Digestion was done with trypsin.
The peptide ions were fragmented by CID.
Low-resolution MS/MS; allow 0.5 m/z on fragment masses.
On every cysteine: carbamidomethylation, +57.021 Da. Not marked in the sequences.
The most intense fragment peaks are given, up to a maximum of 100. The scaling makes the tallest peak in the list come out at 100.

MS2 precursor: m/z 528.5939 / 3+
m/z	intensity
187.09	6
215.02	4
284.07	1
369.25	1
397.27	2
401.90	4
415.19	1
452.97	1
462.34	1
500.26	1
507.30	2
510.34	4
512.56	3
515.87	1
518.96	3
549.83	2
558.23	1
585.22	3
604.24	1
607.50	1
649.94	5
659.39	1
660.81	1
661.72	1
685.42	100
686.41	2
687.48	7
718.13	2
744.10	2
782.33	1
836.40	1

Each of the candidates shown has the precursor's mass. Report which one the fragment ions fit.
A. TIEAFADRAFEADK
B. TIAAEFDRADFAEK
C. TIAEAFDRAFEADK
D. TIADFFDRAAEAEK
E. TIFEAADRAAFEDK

Result: C, TIAEAFDRAFEADK. b and y ions that find a matching peak: 8 for A, 6 for B, 10 for C, 4 for D and 5 for E.

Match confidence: very strong, 99%
Annotated peaks: 187.09 a_2, 215.02 b_2, 397.27 b_4-H2O, 585.22 y_10(2+), 649.94 y_11(2+), 685.42 y_12(2+)